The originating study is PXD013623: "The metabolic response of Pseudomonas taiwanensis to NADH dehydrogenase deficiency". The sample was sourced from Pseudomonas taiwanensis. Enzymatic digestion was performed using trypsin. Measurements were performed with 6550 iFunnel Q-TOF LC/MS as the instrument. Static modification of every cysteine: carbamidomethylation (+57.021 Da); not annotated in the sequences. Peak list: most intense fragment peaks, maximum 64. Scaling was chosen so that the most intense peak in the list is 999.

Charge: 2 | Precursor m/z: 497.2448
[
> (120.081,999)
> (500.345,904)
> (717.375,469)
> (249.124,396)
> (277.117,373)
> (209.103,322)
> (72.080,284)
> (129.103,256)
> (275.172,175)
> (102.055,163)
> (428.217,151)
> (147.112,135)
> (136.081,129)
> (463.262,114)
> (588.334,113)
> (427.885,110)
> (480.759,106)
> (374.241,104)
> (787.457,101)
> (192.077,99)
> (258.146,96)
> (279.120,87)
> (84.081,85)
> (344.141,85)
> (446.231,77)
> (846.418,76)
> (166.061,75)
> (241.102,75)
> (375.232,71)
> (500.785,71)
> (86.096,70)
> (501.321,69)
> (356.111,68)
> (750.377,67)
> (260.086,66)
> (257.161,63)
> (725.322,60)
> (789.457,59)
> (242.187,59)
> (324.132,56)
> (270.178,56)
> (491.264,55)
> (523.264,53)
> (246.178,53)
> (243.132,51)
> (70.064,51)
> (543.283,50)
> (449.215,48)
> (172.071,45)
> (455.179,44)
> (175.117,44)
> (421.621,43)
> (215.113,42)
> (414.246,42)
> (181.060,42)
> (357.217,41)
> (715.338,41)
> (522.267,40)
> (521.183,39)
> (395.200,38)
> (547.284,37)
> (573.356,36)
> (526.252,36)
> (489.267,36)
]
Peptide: FEEDVVQK (confidence 99%)
Modifications: none
Calculated mass: 992.4815 Da
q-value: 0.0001
Source protein: Chaperone protein DnaK (dnaK, A0A7L9GL66)
Taxon: Pseudomonas taiwanensis
Explained peaks:
72.08 → imm V
84.08 → imm K-NH3
102.06 → imm E
120.08 → imm F
129.10 → y1-H2O
147.11 → y1
249.12 → a2
257.16 → y2-H2O
258.15 → y2-NH3
275.17 → y2
277.12 → b2
344.14 → internal-EDV
374.24 → y3
521.18 → b4
588.33 → y5
717.38 → y6
846.42 → y7